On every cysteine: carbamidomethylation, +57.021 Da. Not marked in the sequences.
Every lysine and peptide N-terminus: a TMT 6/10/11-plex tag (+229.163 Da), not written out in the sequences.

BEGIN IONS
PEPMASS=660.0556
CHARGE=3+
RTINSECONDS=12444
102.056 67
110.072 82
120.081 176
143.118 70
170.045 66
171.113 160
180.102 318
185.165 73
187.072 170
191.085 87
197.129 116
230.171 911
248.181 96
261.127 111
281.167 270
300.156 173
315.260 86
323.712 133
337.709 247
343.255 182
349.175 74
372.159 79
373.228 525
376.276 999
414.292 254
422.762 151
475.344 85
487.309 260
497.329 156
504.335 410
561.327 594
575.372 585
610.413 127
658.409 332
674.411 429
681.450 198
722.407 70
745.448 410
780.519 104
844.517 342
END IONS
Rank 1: LAM(ox)IAVLGELM(ox)AQK [high]
Calculated mass: 1977.1408 Da | Matched intensity: 74% | Bonds covered: 10 of 13 | Neutral mass: 1977.145 Da | Residues the ladder does not order: L7-L10
Assigned peaks:
m/z 102.056: Imm-E
m/z 143.118: internal AV-28
m/z 171.113: internal AV
m/z 187.072: internal GE
m/z 230.171: cleaved tag
m/z 261.127: internal M(ox)I
m/z 300.156: internal LGE
m/z 315.260: a1
m/z 343.255: b1
m/z 376.276: y1
m/z 414.292: b2
m/z 487.309: y2-17
m/z 497.329: b3-64
m/z 504.335: y2
m/z 561.327: b3
m/z 575.372: y3
m/z 610.413: b4-64
m/z 658.409: y4-64
m/z 674.411: b4
m/z 681.450: b5-64
m/z 722.407: y4
m/z 745.448: b5
m/z 780.519: b6-64
m/z 844.517: b6

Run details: The sample originates from Emiliania huxleyi. Enzyme used for proteolysis: trypsin. The measurements used Q Exactive HF as the mass spectrometer and HCD for fragmentation.